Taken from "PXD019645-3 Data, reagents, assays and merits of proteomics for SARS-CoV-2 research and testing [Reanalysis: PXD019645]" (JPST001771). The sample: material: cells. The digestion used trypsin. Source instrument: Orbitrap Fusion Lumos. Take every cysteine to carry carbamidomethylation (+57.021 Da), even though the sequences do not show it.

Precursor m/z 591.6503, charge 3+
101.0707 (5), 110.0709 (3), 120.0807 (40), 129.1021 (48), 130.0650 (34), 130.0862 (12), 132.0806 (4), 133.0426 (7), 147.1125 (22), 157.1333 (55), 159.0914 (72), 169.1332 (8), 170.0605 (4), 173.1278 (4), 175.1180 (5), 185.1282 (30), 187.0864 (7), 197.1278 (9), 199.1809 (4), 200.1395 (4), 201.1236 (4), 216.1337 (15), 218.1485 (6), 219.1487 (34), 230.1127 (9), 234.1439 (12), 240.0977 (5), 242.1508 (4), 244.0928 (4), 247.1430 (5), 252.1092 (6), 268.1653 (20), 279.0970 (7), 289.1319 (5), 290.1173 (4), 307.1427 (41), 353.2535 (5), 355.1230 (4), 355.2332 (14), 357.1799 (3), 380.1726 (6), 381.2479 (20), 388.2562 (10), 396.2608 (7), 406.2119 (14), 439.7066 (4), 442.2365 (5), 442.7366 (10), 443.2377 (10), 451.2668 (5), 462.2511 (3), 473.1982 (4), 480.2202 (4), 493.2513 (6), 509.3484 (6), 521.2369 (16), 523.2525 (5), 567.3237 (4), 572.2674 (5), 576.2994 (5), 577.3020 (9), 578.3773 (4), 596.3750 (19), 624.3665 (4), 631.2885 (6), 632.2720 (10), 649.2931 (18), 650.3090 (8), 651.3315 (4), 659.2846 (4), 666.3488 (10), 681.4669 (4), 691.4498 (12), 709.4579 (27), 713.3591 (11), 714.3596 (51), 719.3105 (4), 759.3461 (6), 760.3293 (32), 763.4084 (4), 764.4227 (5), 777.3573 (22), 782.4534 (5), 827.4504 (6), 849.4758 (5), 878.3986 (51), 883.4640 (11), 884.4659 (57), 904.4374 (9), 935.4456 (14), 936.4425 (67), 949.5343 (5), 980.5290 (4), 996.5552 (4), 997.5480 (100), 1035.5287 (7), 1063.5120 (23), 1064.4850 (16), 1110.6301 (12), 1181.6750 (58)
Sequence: LSKPVALWTQQDVCK
Confidence: confident, 99%
Formula: C79H129N21O23S; Theoretical neutral mass: 1771.9291 Da; Precursor mass error: -0.0 ppm; Explained intensity: 41%; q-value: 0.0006; Residues whose order the peaks leave open: L1-S2, K3-A6
Peak annotations: 159.09 is imm W; 714.36 is y12-NH3²⁺; 878.40 is y7; 129.10 is y1-H2O; 307.14 is y2; 760.33 is y6-NH3; 709.46 is b7; 777.36 is y6; 147.11 is y1; 381.25 is internal PVAL; 268.17 is internal PVA; 596.38 is b6; 649.29 is y5; 1064.49 is y8; 521.24 is y4; 406.21 is y3; 355.23 is b7²⁺; 130.09 is y1-NH3; 691.45 is b7-H2O; 632.27 is y5-NH3; 396.26 is internal KPVA; 133.04 is imm C(cam); 759.35 is y6-H2O; 380.17 is y6-H2O²⁺; 631.29 is y5-H2O; 101.07 is imm Q; 289.13 is y2-H2O; 439.71 is y7²⁺; 201.12 is b2; 473.20 is internal TQQD; 173.13 is a2; 681.47 is a7; 290.12 is y2-NH3; 567.32 is internal PVALW